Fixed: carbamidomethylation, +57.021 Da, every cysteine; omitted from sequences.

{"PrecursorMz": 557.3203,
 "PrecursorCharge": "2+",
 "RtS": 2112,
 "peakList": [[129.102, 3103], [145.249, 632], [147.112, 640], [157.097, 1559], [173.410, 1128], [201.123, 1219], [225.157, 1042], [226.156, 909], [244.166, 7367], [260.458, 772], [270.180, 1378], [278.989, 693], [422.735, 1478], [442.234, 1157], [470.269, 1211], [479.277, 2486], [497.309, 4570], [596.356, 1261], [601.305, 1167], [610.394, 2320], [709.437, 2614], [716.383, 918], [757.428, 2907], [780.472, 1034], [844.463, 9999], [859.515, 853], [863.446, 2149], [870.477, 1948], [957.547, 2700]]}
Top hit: GVLSM[Oxidation]LPGVPK (firm)
Mods: oxidation on M5
Molecular formula: C50H88N12O14S
Monoisotopic mass: 1112.6264 Da
Error: -0.3 ppm
Intensity explained: 75%
Bond coverage: 7 of 10
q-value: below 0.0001
From protein: Signal recognition particle protein (ffh, A0A0D8FVN2)
Position in protein: 345-355
Species: Ferrimicrobium acidiphilum
Fragment ions:
129.102,a2
147.112,y1
157.097,b2
201.123,int(LS)
226.156,y2-H2O
244.166,y2
270.180,b3
422.735,y8++
470.269,y9-H2O++
479.277,y9++
497.309,y5
610.394,y6
757.428,y7
844.463,y8
870.477,b9
957.547,y9

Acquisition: This sample is of Ferrimicrobium acidiphilum DSM 19497 origin. Sample details: strain: DSM 19497; material: cells. Digestion enzyme: trypsin. Note that the data were acquired on Orbitrap Fusion with HCD fragmentation.